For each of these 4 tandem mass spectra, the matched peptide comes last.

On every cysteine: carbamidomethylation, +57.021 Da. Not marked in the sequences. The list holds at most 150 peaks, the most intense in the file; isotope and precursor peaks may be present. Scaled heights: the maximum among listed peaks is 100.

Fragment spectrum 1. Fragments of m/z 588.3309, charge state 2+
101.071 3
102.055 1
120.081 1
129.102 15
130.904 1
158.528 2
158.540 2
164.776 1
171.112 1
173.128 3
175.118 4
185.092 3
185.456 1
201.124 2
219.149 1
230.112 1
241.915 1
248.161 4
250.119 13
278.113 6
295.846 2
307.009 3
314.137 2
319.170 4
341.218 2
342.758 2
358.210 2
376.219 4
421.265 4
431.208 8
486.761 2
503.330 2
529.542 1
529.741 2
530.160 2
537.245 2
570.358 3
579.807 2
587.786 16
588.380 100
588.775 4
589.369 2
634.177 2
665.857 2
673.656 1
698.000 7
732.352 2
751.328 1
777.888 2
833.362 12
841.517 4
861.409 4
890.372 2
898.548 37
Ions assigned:
101.071 imm(Q)
175.118 y1
250.119 a2
278.113 b2
421.265 y7^2
503.330 y4
841.517 y7
898.548 y8
Best match: NYGPQITVKR
Conf.: 0.90
Bonds covered: 4 of 9; Residues the ladder does not order: N1-Y2, P4-I6, T7-K9

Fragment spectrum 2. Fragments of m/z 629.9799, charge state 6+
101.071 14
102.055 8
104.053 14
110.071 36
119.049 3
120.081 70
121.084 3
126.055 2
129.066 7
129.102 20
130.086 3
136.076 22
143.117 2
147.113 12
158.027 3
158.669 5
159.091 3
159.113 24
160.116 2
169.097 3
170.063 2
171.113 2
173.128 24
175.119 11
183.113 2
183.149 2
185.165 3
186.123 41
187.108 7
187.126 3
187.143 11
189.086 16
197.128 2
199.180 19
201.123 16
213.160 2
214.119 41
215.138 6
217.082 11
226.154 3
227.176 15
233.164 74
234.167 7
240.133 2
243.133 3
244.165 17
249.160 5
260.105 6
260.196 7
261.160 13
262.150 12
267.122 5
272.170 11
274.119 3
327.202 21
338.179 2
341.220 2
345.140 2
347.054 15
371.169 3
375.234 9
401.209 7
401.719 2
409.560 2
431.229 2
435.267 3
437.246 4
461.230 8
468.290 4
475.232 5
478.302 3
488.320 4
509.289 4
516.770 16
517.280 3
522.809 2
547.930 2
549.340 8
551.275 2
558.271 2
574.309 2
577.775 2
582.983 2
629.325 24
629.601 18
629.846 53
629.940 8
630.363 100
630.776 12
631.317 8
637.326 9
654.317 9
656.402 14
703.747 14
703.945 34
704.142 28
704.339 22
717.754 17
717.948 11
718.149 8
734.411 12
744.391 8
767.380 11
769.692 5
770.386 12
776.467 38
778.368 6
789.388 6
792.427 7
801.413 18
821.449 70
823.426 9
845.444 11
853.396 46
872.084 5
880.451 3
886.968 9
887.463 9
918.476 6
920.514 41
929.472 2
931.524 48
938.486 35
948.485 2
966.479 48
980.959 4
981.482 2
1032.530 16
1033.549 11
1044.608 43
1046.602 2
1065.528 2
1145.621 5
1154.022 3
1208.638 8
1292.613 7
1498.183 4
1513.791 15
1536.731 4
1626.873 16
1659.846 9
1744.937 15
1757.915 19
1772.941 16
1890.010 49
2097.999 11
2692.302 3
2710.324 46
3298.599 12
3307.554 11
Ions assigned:
101.071 imm(Q)
102.055 imm(E)
110.071 imm(H)
120.081 imm(F)
121.084 imm(F)+i
129.102 y1-H2O
130.086 y1-NH3
136.076 imm(Y)
147.113 y1
226.154 y2-H2O
233.164 a2
234.167 a2+i
244.165 y2
261.160 b2
345.140 internal-SEQ
401.209 y7^2
654.317 y17^3
801.413 y7
948.485 y8
980.959 y17^2
1208.638 y10
1659.846 b15-H2O
2097.999 y18
2692.302 y24-H2O
2710.324 y24
3298.599 y29
Best match: FISEQVSHHPPISAFHSEGLNHDFLFHGSIYPK
Conf.: 0.90
Bonds covered: 10 of 32; Residues the ladder does not order: F1-I2, S3-E4, Q5-H9, P10-F15, S17-D23, F24-L25, H27-Y31

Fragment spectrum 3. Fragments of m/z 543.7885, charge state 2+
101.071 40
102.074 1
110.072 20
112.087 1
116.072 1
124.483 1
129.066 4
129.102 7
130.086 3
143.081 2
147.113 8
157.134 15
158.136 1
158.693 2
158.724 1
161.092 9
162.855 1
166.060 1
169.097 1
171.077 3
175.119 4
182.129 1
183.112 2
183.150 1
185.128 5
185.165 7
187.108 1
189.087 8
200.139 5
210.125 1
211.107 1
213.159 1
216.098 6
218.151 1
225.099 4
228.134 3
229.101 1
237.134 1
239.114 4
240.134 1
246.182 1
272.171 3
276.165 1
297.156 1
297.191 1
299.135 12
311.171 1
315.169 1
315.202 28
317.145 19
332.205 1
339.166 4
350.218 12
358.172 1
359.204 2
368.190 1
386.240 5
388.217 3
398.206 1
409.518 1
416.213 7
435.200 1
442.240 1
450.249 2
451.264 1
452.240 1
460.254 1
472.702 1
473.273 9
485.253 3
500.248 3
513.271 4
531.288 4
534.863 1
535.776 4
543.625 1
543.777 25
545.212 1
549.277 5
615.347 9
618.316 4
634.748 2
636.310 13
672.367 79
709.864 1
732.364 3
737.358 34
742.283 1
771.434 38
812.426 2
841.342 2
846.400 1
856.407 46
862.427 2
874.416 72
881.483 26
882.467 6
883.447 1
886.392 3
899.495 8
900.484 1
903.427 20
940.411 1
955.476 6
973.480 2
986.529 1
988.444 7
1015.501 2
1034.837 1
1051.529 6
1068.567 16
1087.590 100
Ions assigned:
110.072 imm(H)
112.087 imm(R-NH3)
175.119 y1
185.165 a2
213.159 b2
299.135 internal-SPN
332.205 b3-H2O
350.218 b3
435.200 y3-NH3
451.264 b4
549.277 y4
636.310 y5
732.364 b7-NH3
737.358 y6
856.407 y7-H2O
874.416 y7
955.476 y8-H2O
973.480 y8
Best match: LVHTSPNYR
Conf.: 0.99
Bonds covered: 6 of 8; Residues the ladder does not order: P6-Y8

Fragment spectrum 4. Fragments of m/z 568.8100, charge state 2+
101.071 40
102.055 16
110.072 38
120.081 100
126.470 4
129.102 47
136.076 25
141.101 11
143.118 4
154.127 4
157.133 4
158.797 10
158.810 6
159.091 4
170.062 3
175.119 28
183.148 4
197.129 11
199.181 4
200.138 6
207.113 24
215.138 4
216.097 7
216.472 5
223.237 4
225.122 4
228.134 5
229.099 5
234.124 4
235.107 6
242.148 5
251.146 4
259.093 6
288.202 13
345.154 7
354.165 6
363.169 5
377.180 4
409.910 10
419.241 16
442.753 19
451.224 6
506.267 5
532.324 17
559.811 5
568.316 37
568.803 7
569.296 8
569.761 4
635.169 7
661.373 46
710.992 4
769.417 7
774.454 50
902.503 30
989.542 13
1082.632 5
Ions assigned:
101.071 imm(Q)
102.055 imm(E)
120.081 imm(F)
175.119 y1
207.113 a2
216.097 internal-SQ
235.107 b2
242.148 internal-QI
288.202 y2
345.154 b3-H2O
363.169 b3
419.241 y3
442.753 y7-H2O^2
532.324 y4
559.811 parent-H2O^2
661.373 y5
774.454 y6
902.503 y7
989.542 y8
Best match: FSQIELMLR
Conf.: 0.99
Bonds covered: 8 of 8; Residues the ladder does not order: none

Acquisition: Biological source: Homo sapiens. enzyme=trypsin. The mass spectrometer used for acquisition was Q Exactive Plus. These are deconvoluted peaks, so an ion of higher charge, the precursor included, can appear at its 1+ m/z.